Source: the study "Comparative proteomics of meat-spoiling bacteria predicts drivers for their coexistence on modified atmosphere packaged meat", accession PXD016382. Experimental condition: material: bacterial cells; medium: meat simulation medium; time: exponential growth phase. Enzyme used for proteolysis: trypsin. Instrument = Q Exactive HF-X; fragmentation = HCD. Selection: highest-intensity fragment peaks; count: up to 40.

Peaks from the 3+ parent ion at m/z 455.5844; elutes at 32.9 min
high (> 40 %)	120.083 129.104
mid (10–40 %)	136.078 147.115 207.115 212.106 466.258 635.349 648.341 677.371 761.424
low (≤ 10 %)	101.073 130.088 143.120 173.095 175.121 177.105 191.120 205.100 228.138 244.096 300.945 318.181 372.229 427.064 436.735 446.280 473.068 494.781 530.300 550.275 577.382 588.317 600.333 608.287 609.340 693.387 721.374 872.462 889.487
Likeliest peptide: FGTAVQISDKGNK
Conf.: 99%
PTMs: none
Elemental formula: C59H97N17O20
Error: +15.9 ppm
Matched intensity: 59%
Backbone bonds with an ion: 10 of 12
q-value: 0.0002
Source protein: ParB/RepB/Spo0J family partition protein (RAK27_13050, A0AAW9K135)
Location: 257-269
Measured neutral mass: 1363.731 Da
Residues whose order the peaks leave open: S8-D9, G11-N12
Ions assigned: [(147.115, "y1"), (318.181, "y3"), (446.280, "y4"), (648.341, "y6"), (761.424, "y7"), (889.487, "y8"), (494.781, "y9(2+)"), (530.300, "y10(2+)"), (609.340, "y12(2+)"), (205.100, "b2"), (129.104, "y1-H2O"), (130.088, "y1-NH3"), (872.462, "y8-NH3"), (436.735, "y8-NH3(2+)"), (600.333, "y12-H2O(2+)"), (177.105, "a2"), (173.095, "internal TA"), (228.138, "internal VQ"), (101.073, "imm(Q)"), (120.083, "imm(F)")]